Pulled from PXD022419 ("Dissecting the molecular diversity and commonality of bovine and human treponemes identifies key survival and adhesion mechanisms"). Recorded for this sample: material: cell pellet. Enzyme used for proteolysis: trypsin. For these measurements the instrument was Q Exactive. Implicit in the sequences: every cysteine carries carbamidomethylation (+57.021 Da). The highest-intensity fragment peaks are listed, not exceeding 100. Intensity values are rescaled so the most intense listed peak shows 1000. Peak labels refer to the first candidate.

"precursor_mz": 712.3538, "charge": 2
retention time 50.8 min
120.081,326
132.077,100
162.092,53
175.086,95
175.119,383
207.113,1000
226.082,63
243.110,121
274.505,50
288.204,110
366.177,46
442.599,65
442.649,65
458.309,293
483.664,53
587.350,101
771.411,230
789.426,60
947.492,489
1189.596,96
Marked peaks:
175.119 y1
288.204 y2
458.309 y4
587.350 y5
789.426 y6
947.492 y8
1189.596 y10
771.411 y6-H2O
207.113 a2
243.110 internal NQ
120.081 Imm-F
First choice: SFNQGTW(+15.99)EGIIR (90%)
Molecular formula: C63H94N18O20 | Calculated mass: 1422.6892 Da | Mass error: +2.7 ppm | Matched intensity: 85% | Stretches of unproven order: S1-F2, N3-Q4, G5-T6, G9-I10